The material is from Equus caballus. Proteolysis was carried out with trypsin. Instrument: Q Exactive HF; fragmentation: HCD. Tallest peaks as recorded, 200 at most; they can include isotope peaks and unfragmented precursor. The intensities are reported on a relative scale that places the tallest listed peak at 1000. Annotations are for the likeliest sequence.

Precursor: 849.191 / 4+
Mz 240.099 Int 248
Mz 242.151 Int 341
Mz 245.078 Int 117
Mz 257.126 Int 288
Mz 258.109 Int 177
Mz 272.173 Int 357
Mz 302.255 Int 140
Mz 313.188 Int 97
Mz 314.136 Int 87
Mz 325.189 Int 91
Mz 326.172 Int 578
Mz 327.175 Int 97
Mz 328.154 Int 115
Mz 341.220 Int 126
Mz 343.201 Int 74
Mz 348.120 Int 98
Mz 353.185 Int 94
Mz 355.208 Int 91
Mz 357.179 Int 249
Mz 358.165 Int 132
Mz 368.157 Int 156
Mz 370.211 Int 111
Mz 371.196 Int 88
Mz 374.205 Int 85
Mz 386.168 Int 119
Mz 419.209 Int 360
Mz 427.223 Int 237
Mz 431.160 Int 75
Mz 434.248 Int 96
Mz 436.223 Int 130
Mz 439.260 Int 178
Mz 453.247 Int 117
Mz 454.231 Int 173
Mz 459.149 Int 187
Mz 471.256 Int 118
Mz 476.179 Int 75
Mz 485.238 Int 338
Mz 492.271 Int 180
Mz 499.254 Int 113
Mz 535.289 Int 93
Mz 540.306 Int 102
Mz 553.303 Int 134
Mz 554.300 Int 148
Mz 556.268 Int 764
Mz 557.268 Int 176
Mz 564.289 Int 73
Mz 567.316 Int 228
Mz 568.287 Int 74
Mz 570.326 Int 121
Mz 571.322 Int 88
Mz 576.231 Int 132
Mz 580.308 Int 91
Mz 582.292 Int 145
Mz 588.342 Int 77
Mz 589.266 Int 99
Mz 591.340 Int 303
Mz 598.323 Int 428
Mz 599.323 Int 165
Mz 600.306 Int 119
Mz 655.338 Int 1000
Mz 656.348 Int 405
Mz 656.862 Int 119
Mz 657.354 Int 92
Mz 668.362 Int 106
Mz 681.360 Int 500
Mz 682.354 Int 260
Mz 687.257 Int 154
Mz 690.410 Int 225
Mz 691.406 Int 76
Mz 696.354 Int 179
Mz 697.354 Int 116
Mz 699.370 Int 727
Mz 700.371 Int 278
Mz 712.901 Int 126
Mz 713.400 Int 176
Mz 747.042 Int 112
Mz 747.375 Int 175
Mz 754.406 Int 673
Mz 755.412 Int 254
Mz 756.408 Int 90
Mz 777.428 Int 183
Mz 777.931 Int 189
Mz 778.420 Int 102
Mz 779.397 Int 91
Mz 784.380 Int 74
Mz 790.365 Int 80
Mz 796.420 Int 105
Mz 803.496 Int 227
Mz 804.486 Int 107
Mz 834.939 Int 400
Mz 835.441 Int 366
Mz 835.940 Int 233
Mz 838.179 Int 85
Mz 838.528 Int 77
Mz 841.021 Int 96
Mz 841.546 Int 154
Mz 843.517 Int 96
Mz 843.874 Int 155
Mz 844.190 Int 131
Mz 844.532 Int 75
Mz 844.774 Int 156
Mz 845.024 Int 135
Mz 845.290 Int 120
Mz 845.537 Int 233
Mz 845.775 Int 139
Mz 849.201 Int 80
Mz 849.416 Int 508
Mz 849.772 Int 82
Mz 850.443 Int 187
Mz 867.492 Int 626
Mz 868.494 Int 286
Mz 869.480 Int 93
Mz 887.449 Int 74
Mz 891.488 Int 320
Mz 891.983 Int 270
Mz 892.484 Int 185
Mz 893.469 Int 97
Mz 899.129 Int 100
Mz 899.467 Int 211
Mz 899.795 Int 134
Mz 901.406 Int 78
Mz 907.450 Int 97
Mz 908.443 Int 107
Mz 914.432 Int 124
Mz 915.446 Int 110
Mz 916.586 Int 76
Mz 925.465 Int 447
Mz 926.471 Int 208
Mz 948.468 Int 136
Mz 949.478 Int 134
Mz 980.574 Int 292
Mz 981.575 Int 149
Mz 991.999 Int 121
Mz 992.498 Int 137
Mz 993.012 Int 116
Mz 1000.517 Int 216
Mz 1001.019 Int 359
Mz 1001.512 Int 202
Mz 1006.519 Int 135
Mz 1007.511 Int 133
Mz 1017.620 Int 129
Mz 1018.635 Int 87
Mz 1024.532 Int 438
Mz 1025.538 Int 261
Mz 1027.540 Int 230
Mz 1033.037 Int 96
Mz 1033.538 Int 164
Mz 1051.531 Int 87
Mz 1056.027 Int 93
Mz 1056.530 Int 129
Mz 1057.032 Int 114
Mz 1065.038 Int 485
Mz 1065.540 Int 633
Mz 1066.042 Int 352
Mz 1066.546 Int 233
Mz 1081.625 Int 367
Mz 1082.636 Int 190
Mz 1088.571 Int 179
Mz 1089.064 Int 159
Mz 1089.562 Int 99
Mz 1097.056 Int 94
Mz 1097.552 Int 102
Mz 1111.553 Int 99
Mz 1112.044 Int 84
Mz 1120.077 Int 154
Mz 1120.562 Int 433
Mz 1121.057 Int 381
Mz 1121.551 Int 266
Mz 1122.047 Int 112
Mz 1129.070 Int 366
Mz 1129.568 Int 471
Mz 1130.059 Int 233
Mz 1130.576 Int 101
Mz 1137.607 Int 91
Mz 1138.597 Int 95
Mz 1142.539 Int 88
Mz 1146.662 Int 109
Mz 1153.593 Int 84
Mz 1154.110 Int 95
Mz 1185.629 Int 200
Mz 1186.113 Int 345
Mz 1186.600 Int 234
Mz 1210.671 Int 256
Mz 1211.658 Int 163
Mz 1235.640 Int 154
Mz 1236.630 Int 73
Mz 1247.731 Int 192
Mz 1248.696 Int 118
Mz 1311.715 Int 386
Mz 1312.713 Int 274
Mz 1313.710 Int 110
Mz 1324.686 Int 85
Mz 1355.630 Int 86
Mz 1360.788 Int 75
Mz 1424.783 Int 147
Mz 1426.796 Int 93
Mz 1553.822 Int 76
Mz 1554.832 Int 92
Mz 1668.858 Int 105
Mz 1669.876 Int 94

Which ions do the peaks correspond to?
272.173 y2 +PR, 419.209 y3 +M[Oxidation], 556.268 y4 +H, 655.338 y5 +V, 754.406 y6 +V, 867.492 y7 +L, 434.248 y7(2+), 980.574 y8 +L, 1081.625 y9 +T, 1210.671 y10 +E, 1311.715 y11 +T, 712.901 y12(2+) +L, 777.428 y13(2+) +E, 1668.858 y14 +D, 834.939 y14(2+), 891.488 y15(2+) +L, 1000.517 y16(2+) +W[Dioxidation], 1065.038 y17(2+) +E, 1129.070 y18(2+) +Q, 899.129 y22(3+), 357.179 b3 +VEQ, 485.238 b4 +Q, 598.323 b5 +L, 699.370 b6 +T, 796.420 b7 +P, 925.465 b8 +E, 1024.532 b9 +V, 355.208 y3-64, 492.271 y4-64, 591.340 y5-64, 690.410 y6-64, 803.496 y7-64, 1017.620 y9-64, 1146.662 y10-64, 991.999 y16-17(2+), 1033.037 y17-64(2+), 1056.027 y17-18(2+), 1120.562 y18-17(2+), 580.308 b5-18, 681.360 b6-18, 778.420 b7-18, 779.397 b7-17, 907.450 b8-18, 908.443 b8-17, 1006.519 b9-18, 570.326 a5, 240.099 internal EQ-18, 242.151 internal QL, 245.078 internal DE, 257.126 internal QQ, 258.109 internal EQ, 325.189 internal QLT-18, 326.172 internal PEV, 328.154 internal TPE, 341.220 internal VLQ, 343.201 internal QLT, 348.120 internal EW[Dioxidation], 353.185 internal LQE-18, 358.165 internal LDE, 368.157 internal EQQ-18, 370.211 internal QQL, 371.196 internal LQE, 386.168 internal EQQ, 427.223 internal TPEV, 439.260 internal PEVL, 471.256 internal QQLT, 476.179 internal QEW[Dioxidation], 499.254 internal EQQL, 567.316 internal PEVLQ, 576.231 internal EW[Dioxidation]LD, 589.266 internal LQEW[Dioxidation], 327.175 internal PEV 13C, 557.268 y4 13C, 599.323 b5 13C, 700.371 b6 13C, 713.400 y12(2+) 13C, 755.412 y6 13C, 777.931 y13(2+) 13C, 835.441 y14(2+) 13C, 835.940 y14(2+) 13C2, 868.494 y7 13C, 891.983 y15(2+) 13C, 892.484 y15(2+) 13C2, 899.467 y22(3+) 13C, 899.795 y22(3+) 13C2, 926.471 b8 13C, 981.575 y8 13C, 992.498 y16-17(2+) 13C, 1001.019 y16(2+) 13C, 1001.512 y16(2+) 13C2, 1025.538 b9 13C, 1033.538 y17-64(2+) 13C, 1056.530 y17-18(2+) 13C, 1057.032 y17-18(2+) 13C2, 1065.540 y17(2+) 13C, 1066.042 y17(2+) 13C2, 1066.546 y17(2+) 13C3, 1082.636 y9 13C, 1121.057 y18-17(2+) 13C, 1121.551 y18-17(2+) 13C2, 1122.047 y18-17(2+) 13C3, 1129.568 y18(2+) 13C, 1312.713 y11 13C, 1313.710 y11 13C2

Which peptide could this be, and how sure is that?
VEQQLTPEVLQEW[Dioxidation]LDELTETLLVVHM[Oxidation]PR
Posterior probability: 0.90